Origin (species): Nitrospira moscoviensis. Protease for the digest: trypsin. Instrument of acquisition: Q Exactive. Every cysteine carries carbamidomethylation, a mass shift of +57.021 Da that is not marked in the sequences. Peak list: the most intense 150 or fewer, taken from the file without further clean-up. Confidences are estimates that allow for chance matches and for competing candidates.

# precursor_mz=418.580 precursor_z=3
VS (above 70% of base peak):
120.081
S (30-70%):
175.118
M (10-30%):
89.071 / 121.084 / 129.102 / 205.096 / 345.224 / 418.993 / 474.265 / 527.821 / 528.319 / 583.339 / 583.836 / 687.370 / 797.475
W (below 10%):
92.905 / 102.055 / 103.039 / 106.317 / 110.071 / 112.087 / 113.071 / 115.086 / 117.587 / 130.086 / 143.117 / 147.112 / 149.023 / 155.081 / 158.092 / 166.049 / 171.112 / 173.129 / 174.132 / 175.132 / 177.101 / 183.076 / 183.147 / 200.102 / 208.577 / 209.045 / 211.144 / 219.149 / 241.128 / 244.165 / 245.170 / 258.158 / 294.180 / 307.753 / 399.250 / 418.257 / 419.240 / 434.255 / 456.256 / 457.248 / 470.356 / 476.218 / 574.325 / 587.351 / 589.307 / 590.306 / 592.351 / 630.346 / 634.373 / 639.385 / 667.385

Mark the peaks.
175.118: y1; 527.821: y9^2; 528.319: y9^2 isotope; 583.339: y10-17^2; 345.224: y3; 583.836: y10-17^2 isotope; 474.265: y4; 797.475: y7; 200.102: b2; 667.385: b6; 158.092: y1-17; 587.351: y5; 183.076: b2-17; 112.087: R-17 immonium; 456.256: y4-18; 102.055: E immonium; 399.250: y7^2; 457.248: b4; 294.180: y5^2

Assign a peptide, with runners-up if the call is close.
AQTRPLIEGIR, 99%

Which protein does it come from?
Probable cytosol aminopeptidase (pepA, A0A0K2G6Y2), residues 167 to 177.

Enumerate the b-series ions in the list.
b2, b4 and b6.

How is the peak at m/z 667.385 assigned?
Ion b6 is the peak at m/z 667.385: the first 6 residues (AQTRPL), charge 1+.